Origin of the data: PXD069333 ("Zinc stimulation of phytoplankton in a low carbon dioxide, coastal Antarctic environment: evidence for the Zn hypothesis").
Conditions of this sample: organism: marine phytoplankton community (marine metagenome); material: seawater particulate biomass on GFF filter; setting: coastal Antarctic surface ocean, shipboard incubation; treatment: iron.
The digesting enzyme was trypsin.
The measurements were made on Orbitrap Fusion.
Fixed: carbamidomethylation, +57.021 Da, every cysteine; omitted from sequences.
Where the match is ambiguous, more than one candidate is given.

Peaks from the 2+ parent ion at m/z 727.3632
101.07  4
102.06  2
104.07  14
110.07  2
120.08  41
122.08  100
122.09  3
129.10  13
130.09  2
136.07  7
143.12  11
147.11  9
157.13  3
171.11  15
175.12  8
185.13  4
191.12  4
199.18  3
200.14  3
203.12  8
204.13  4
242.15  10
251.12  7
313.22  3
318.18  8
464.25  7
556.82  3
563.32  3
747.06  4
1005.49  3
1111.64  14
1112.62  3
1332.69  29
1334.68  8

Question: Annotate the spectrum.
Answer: 120.08 F immonium; 171.11 b2; 129.10 y1-18; 143.12 a2; 147.11 y1; 318.18 b3; 464.25 y4; 204.13 y2; 563.32 y5; 1005.49 y10; 130.09 y1-17

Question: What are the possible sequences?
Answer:
1) VAFMDGNGVVM[Oxidation]LGK (prob. 0.99)

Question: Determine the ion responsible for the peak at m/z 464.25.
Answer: m/z 464.25 corresponds to y4, i.e. the last 4 residues (MLGK), charge 1+.

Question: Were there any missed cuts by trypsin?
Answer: No missed cleavages.